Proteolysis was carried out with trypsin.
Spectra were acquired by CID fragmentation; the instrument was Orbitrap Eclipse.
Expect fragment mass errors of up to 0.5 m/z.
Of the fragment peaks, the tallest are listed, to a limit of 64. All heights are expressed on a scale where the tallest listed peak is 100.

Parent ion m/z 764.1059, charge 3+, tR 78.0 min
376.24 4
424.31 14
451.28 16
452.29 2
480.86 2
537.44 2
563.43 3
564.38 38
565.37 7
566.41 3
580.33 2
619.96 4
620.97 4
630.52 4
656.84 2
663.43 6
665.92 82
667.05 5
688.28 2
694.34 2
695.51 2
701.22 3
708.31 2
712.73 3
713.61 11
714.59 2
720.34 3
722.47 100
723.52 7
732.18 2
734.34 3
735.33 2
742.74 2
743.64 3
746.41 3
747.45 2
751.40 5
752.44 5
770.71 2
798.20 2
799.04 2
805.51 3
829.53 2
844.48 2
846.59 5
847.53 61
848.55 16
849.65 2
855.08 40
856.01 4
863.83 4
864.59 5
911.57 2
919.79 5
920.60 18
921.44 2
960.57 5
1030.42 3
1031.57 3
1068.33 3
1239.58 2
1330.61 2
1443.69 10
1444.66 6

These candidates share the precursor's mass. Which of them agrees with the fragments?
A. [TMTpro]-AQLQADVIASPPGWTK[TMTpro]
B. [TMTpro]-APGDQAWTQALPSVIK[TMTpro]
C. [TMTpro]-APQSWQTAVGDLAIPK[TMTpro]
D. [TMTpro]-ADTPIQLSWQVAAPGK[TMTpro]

Choose B, [TMTpro]-APGDQAWTQALPSVIK[TMTpro]. b and y ion matches: 4 for A, 16 for B, 7 for C and 6 for D.

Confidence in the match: 0.99
Peak annotations:
- 376.24: b1+
- 424.31: y5++
- 451.28: y1+
- 452.29: y1+ M+1
- 480.86: y6++
- 564.38: y2+
- 565.37: y2+ M+1
- 580.33: y8++
- 663.43: y3+
- 665.92: b10++
- 713.61: b11-H2O++
- 722.47: b11++
- 805.51: b13-H2O++
- 829.53: y5-H2O+
- 844.48: b6+
- 847.53: y5+
- 848.55: y5+ M+1
- 855.08: b14-H2O++
- 920.60: b15++
- 960.57: y6+
- 1030.42: b7+
- 1330.61: b10+
- 1443.69: b11+
- 1444.66: b11+ M+1